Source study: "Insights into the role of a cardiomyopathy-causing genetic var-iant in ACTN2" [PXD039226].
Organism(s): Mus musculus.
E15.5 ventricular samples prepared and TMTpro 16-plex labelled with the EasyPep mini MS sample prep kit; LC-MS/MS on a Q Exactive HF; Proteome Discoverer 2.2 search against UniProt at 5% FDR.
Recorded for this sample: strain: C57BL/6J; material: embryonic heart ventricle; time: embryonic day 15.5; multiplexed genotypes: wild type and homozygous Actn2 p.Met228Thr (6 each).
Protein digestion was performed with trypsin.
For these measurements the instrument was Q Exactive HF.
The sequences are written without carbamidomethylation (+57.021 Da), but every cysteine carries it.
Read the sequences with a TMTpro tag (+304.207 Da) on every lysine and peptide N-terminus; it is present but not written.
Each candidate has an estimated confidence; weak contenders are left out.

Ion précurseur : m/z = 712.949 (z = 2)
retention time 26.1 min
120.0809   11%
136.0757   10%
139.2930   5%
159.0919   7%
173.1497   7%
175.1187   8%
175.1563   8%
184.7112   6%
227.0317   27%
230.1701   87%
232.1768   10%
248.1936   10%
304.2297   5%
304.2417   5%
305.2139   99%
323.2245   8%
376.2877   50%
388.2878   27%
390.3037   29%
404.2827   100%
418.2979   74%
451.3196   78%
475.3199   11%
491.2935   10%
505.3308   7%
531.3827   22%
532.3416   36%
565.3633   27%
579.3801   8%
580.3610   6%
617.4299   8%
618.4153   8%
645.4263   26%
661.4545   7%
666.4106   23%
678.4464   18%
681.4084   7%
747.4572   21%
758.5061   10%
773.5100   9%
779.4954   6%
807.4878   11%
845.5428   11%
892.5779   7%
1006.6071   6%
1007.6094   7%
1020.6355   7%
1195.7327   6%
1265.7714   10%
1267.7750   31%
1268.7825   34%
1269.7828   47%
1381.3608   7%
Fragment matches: 451.3196 = y(1), 565.3633 = y(3), 678.4464 = y(4), 807.4878 = y(5), 404.2827 = b(1), 505.3308 = b(2), 618.4153 = b(3), 747.4572 = b(4), 376.2877 = a(1), 305.2139 = cleaved tag
Putative peptide: VTLELGGK
Match confidence: 50%
Competing matches: LSLELGGK, probability 30%; something else, probability 20%
The evidence is split between these peptides.